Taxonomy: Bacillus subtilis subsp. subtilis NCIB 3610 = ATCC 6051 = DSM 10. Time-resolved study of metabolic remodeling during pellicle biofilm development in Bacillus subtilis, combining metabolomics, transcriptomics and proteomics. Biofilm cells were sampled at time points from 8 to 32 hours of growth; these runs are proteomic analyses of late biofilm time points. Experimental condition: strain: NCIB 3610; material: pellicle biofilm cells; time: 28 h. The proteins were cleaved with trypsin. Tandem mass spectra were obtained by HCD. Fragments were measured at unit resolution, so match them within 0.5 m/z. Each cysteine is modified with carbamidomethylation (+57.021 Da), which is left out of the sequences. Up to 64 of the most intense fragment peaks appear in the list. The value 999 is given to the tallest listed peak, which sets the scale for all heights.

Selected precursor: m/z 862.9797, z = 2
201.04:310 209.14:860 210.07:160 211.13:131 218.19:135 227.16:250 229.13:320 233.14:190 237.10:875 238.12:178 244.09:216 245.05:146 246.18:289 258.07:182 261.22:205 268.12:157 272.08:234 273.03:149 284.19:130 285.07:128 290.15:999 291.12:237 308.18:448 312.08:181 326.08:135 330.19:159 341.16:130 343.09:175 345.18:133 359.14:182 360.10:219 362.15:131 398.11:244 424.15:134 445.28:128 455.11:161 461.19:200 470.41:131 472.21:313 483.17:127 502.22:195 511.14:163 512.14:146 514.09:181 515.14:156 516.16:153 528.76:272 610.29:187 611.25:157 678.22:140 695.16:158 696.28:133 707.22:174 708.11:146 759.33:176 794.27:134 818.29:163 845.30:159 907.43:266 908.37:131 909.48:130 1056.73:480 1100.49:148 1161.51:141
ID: HVAPWNILAITFTNK - very strong, 99%
Modifications: none
Chemical formula: C82H125N21O20
Theoretical neutral mass: 1723.9410 Da
Error: +2.2 ppm
Matched intensity: 32%
Protein match: ATP-dependent DNA helicase PcrA (pcrA, O34580)
Species: Bacillus subtilis
Measured neutral mass: 1723.945 Da
Order not shown by the fragments: H1-V2, P4-I7, L8-I10, T11-F12, N14-K15
Matched peaks: 290.15 = b3-H2O; 237.10 = b2; 209.14 = a2; 308.18 = b3; 907.43 = y8; 244.09 = y2-NH3; 261.22 = y2; 610.29 = y5; 345.18 = y3-NH3; 362.15 = y3; 908.37 = y8 isotope